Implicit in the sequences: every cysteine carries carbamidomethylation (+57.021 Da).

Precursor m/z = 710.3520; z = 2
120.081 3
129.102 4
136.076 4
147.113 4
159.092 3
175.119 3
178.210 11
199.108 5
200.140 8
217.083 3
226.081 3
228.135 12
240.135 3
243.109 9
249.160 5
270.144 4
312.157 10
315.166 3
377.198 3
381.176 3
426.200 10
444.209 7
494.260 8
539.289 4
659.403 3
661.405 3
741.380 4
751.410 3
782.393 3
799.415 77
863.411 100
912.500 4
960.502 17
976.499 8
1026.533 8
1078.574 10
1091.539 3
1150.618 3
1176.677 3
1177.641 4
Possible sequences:
- ESLNIPM(+15.99)ELAMR (fairly confident)
- ESLNIPMELAM(+15.99)R (doubtful)
The fragments leave the site open.
Modifications: oxidation on M7 | Molecular formula: C59H102N16O20S2 | Precursor mass error: -0.2 ppm | Share of listed intensity explained: 61% | Bond coverage: 5 of 11 | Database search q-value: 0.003 | Protein match: Replication factor C subunit 3 (LOC113497908, A0A7E5VYU3) | Protein positions: 203-214 | Observed mass: 1418.689 Da
Annotation (first sequence):
120.081 3 n/a
129.102 4 n/a
136.076 4 n/a
147.113 4 n/a
159.092 3 n/a
175.119 3 y1
178.210 11 n/a
199.108 5 n/a
200.140 8 n/a
217.083 3 b2
226.081 3 n/a
228.135 12 n/a
240.135 3 n/a
243.109 9 n/a
249.160 5 n/a
270.144 4 n/a
312.157 10 b3-H2O
315.166 3 int(SLN)
377.198 3 y3
381.176 3 n/a
426.200 10 b4-H2O
444.209 7 b4
494.260 8 n/a
539.289 4 b5-H2O
659.403 3 n/a
661.405 3 n/a
741.380 4 n/a
751.410 3 n/a
782.393 3 n/a
799.415 77 y7-CH4SO
863.411 100 y7
912.500 4 y8-CH4SO
960.502 17 n/a
976.499 8 y8
1026.533 8 n/a
1078.574 10 n/a
1091.539 3 n/a
1150.618 3 n/a
1176.677 3 n/a
1177.641 4 n/a

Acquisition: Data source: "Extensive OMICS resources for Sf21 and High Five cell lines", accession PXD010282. The study covers Spodoptera frugiperda and Trichoplusia ni. The sample: strain: High Five; material: cells; extract: tryptic peptides, high pH reversed-phase prefractionated; method: MaxQuant Andromeda peak list, HCD FTMS. Digest: trypsin. Note that fragments of known charge are reported as if singly charged.